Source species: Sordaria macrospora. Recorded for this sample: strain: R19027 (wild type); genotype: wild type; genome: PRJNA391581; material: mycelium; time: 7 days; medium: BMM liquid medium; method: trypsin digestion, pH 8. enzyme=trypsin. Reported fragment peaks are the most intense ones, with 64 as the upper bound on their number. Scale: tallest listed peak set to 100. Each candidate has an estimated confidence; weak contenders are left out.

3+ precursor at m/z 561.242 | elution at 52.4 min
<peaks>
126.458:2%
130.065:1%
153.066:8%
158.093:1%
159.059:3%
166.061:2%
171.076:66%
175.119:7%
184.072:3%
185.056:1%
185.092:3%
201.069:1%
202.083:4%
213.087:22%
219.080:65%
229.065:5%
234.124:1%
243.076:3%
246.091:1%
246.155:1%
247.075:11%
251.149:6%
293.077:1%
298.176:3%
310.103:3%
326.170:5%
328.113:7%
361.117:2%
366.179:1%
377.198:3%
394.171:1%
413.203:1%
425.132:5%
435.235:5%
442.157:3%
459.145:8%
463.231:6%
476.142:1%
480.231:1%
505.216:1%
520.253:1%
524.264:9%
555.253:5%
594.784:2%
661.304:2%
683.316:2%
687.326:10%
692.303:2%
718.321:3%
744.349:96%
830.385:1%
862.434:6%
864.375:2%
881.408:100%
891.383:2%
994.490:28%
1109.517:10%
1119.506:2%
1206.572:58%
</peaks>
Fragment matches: y(1)-NH3 at 158.093, y(1) at 175.119, int(DP-CO) at 185.092, int(DP) at 213.087, a(2) at 219.080, b(2)-H2O at 229.065, int(MN) at 246.091, y(2) at 246.155, b(2) at 247.075, int(IH) at 251.149, int(PDI) at 326.170, int(DPD) at 328.113, b(3) at 361.117, int(DIH) at 366.179, y(3) at 377.198, int(NDPD) at 442.157, int(PDIH) at 463.231, b(4) at 476.142, int(HGYF) at 505.216, int(PDIHG) at 520.253, y(4) at 524.264, y(10)-H2O(2+) at 594.784, y(11)(2+) at 661.304, int(PDIHGY) at 683.316, y(5) at 687.326, y(12)(2+) at 718.321, y(6) at 744.349, y(7)-NH3 at 864.375, y(7) at 881.408, y(8) at 994.490, y(9) at 1109.517, y(10) at 1206.572
Best match: DMNDPDIHGYFMAR, probability 99%
Modifications: none
Molecular formula: C72H104N20O23S2
Calculated monoisotopic mass: 1680.7025 Da
Explained intensity: 77%
Bonds covered: 12 of 13
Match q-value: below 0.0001
Protein: Methyltransferase (SMACR_03857, A0A8S9A429)
Position in protein: 349-362
Neutral mass: 1680.704 Da
Order not fixed by the main ion series: D1-M2